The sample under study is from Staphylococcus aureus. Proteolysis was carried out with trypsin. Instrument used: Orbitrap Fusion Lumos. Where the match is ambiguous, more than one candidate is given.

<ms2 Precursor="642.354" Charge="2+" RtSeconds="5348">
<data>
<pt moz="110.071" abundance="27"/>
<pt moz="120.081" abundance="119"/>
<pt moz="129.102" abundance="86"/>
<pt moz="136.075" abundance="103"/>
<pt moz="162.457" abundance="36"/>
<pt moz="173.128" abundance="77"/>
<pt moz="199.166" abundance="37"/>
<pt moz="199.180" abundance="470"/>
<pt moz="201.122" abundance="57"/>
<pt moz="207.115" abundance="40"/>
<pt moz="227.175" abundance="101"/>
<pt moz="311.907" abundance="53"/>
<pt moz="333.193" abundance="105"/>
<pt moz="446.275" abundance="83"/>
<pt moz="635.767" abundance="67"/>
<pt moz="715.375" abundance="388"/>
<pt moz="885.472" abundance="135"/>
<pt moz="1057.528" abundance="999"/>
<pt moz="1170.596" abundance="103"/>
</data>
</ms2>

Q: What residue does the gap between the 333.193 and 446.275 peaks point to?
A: The gap equals 113.082 and corresponds to leucine or isoleucine (L/I), which has a residue mass of 113.084.

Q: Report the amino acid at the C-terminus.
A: Lysine (K)

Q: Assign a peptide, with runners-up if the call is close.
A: IIGDGIGPDIWK (0.99)

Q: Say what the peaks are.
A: 129.102 y1-H2O, 199.180 a2, 227.175 b2, 333.193 y2, 446.275 y3, 715.375 y6, 885.472 y8, 1057.528 y10, 1170.596 y11

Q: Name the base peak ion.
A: m/z: 1057.528 | Ion: y10 | Description: the last 10 residues (GDGIGPDIWK), charge 1+

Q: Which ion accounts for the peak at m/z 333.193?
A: Ion y2 is the peak at m/z 333.193: the last 2 residues (WK), charge 1+.

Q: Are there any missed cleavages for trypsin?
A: Zero.